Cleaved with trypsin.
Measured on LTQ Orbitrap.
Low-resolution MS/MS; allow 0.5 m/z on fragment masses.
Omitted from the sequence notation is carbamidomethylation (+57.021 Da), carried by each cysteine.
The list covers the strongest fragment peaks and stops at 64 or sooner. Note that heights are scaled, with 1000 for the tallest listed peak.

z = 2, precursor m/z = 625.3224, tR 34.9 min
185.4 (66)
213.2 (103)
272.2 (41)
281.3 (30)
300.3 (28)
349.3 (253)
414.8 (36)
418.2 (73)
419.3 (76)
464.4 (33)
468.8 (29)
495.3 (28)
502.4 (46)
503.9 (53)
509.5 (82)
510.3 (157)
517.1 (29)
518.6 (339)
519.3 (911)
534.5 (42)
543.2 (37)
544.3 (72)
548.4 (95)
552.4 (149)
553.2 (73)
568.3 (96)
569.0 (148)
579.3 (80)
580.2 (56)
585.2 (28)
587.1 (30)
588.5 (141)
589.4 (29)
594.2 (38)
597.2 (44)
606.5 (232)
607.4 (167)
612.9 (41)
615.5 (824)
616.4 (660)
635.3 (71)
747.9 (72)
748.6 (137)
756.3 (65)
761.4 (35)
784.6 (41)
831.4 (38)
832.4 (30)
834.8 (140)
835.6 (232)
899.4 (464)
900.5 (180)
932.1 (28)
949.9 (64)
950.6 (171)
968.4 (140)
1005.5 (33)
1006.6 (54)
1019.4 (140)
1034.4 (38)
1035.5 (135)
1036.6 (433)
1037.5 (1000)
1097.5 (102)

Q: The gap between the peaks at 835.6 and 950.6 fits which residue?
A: The residue matching the gap of 115.0 is aspartate (D), residue mass 115.0.

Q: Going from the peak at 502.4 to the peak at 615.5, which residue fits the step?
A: The residue matching the gap of 113.1 is leucine or isoleucine (L/I), residue mass 113.1.

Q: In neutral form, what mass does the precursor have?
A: The calculation (m/z − 1.00728) × 2 returns 1248.630 Da.

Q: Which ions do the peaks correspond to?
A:
419.3	y3 +HEK[Label:13C(6)]
548.4	y4 +E
635.3	y5 +S
748.6	y6 +L
835.6	y7 +S
950.6	y8 +D
1037.5	y9 +S
519.3	y9 2+
569.0	y10 2+ +V
213.2	b2 +LV
300.3	b3 +S
502.4	b5 +DS
615.5	b6 +L
831.4	b8 +SE
968.4	b9 +H
1097.5	b10 +E
510.3	y9-H2O 2+
185.4	a2
272.2	a3

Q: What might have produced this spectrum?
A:
1. LVSDSLSEHEK[Label:13C(6)] (0.99)